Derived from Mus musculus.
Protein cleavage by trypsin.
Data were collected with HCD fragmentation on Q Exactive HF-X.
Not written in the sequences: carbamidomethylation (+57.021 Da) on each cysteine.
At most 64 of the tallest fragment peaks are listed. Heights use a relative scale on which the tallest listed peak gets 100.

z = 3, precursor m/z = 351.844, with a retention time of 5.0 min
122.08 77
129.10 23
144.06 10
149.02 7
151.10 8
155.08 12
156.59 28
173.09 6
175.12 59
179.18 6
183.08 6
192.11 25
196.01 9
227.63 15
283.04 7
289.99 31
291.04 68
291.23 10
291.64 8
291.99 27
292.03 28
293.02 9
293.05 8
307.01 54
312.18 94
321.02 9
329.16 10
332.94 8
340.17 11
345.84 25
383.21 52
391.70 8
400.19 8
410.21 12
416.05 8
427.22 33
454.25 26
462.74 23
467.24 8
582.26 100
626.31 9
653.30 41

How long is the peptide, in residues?
10 residues.

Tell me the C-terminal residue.
Arginine, written R.

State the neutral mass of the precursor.
Taking the proton mass 1.00728 off the m/z and then multiplying by 3 gives 1052.510 Da.

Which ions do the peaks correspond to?
y1+ +R: 175.12
y2+ +H: 312.18
y2++: 156.59
y3+ +A: 383.21
y3++: 192.11
y4+ +A: 454.25
y4++: 227.63
y7++ +RGD: 391.70
y8++ +A: 427.22
y9++ +A: 462.74
b2-H2O+: 183.08
b4-H2O+: 410.21
b5-H2O+: 467.24
b6-H2O+: 582.26
b6-H2O++: 291.64
b7-H2O+: 653.30
a2+: 173.09
precursor-H2O+++: 345.84
internal RGD: 329.16
internal ARGD: 400.19

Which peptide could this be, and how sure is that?
EAARGDAAHR (very strong, 99%)